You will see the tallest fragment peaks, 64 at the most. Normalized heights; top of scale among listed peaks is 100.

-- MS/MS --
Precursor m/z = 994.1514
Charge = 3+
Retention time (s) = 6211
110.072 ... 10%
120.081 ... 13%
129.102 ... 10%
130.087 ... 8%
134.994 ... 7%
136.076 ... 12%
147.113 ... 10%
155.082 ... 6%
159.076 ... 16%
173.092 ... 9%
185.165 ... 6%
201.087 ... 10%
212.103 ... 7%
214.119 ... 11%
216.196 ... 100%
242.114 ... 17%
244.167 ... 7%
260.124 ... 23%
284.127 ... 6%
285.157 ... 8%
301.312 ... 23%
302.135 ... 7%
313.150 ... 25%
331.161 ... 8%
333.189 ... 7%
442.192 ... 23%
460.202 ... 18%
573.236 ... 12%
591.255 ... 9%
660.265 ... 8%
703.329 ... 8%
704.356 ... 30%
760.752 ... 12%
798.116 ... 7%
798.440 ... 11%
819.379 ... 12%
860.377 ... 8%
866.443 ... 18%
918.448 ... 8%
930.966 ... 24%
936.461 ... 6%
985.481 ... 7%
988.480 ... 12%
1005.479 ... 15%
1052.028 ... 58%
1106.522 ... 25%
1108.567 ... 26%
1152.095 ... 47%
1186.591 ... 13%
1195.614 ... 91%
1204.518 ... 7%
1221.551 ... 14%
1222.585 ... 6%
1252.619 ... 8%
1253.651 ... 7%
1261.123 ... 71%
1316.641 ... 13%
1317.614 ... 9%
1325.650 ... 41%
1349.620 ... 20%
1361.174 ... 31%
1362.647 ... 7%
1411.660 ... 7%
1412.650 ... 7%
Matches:
1. TGTAEMSSILEERILGADTSVDLEETGR | 0.99
Chemical formula: C122H206N34O50S | Precursor error: -0.6 ppm | Bond coverage: 20 of 27 | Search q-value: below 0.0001 | Species: Mus musculus | Neutral mass: 2979.432 Da | Residues whose order the peaks leave open: T1-G2, L10-E11, G16-A17, T26-R28
Fragment assignments: 155.082: internal TA-H2O, 159.076: b2, 173.092: internal TA, 201.087: internal AE, 242.114: b3-H2O, 260.124: b3, 302.135: internal TAE, 313.150: b4-H2O, 331.161: b4, 333.189: y3, 442.192: b5-H2O, 460.202: b5, 573.236: b6-H2O, 591.255: b6, 660.265: b7-H2O, 703.329: b13(2+), 704.356: y6, 819.379: y7, 860.377: b9-H2O, 866.443: y16(2+), 918.448: y8, 930.966: y17(2+), 988.480: b19(2+), 1005.479: y9, 1052.028: y19(2+), 1106.522: y10, 1108.567: y20(2+), 1152.095: y21(2+), 1186.591: b23-H2O(2+), 1195.614: b23(2+), 1204.518: y11-NH3, 1221.551: y11, 1252.619: y23-NH3(2+), 1261.123: y23(2+), 1316.641: y24-H2O(2+), 1325.650: y24(2+), 1349.620: y13, 1361.174: y25(2+)

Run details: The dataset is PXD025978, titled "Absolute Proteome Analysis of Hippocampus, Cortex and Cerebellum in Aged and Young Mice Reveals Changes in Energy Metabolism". Taxon: Mus musculus. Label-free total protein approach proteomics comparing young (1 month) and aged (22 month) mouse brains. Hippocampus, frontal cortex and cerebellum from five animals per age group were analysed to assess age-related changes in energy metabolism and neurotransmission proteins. Recorded for this sample: strain: C57BL/10J; extract: SDS lysate, MED FASP LysC and trypsin digest. The peptides come from proteins digested with trypsin. For these measurements the instrument was Q Exactive HF and fragmentation was done by HCD.